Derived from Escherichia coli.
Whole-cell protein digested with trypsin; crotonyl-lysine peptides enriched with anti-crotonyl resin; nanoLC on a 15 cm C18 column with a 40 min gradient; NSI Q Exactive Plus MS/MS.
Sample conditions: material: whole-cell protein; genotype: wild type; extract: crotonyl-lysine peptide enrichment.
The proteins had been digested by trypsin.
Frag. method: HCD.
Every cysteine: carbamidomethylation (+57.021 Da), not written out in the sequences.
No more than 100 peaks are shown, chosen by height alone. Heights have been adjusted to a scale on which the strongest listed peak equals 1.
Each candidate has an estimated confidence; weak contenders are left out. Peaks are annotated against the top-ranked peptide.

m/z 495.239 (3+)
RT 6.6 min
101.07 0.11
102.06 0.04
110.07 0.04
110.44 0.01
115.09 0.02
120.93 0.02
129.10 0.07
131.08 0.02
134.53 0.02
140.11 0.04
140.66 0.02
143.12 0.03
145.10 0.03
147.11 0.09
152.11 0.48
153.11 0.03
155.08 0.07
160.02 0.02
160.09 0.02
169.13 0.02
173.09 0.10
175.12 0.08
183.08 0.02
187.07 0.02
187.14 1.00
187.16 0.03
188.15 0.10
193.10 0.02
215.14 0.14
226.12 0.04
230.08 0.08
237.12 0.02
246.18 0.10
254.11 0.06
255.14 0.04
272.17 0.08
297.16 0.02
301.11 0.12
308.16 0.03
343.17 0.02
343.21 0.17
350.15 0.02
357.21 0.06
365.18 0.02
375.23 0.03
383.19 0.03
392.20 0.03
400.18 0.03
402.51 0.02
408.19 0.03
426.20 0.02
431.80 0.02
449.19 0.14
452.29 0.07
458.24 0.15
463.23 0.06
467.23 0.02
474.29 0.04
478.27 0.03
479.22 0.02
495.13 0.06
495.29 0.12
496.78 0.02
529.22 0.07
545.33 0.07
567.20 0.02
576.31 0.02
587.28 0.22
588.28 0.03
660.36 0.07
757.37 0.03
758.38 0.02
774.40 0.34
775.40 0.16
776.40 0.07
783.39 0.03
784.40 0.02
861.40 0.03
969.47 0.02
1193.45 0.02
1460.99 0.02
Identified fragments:
175.12 → y1
272.17 → y2
343.21 → y3
458.24 → y4
587.28 → y5
392.20 → y6²⁺
969.47 → y8
255.14 → y2-NH3
183.08 → b2-H2O
254.11 → b3-H2O
426.20 → b5-H2O
102.06 → a1
173.09 → a2
365.18 → internal-GEK(+68.03)-H2O
383.19 → internal-GEK(+68.03)
588.28 → y5 isotope
ID: EAAATAGEK(+68.03)EDAPR
Posterior probability: 0.99
Other candidates: n/a
PTMs: crotonylation on K9 | Molecular formula: C61H98N18O25 | Theoretical neutral mass: 1482.6951 Da | Explained intensity: 19% | Cleavages seen: 7 of 13 | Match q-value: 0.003 | Source protein: RNA chaperone ProQ (proQ, P45577) | Residues: 123-136 | Neutral mass: 1482.695 Da
Likely interfering peptide: TLNDAVEVK (2+, m/z 494.77): y1 147.11, b2 215.14, y2 246.18, y3 375.23, y4 474.29, y5 545.33, y6 660.36, y7 774.40